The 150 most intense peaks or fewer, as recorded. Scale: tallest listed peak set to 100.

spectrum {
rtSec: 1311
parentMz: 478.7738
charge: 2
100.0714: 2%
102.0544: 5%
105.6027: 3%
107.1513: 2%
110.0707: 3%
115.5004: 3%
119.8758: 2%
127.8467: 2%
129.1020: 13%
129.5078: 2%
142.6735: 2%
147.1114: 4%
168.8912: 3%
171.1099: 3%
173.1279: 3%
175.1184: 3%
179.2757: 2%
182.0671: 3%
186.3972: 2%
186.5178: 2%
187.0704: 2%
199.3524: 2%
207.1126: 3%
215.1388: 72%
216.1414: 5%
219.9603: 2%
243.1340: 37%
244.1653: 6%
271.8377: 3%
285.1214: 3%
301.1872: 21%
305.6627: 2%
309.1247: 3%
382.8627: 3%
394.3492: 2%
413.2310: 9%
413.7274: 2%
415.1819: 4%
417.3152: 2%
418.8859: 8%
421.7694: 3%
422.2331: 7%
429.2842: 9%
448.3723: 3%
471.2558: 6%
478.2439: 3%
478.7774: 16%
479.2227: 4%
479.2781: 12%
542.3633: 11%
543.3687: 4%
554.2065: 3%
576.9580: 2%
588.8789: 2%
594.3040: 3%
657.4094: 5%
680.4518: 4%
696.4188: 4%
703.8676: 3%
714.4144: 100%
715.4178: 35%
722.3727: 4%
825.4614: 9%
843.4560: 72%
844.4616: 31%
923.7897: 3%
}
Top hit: IEGDLKGPK
Assignment confidence: 0.50
Other contenders: LEGDLKGPK - 0.50
The I/L forms fit the peaks equally well.
Matched peaks (top candidate):
ion	m/z
Imm-E	102.05
y1-H2O	129.10
y1	147.11
int. EG	187.07
a2	215.14
a2 isotope	216.14
b2	243.13
y2	244.17
y3	301.19
y8-H2O++	413.23
b4	415.18
y8++	422.23
y4	429.28
prec++	478.78
prec++ isotope	479.28
y5	542.36
y5 isotope	543.37
y7	714.41
y7 isotope	715.42
y8	843.46
y8 isotope	844.46

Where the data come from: Taxonomy: Homo sapiens. The peptides come from proteins digested with trypsin. The spectra were recorded with HCD fragmentation.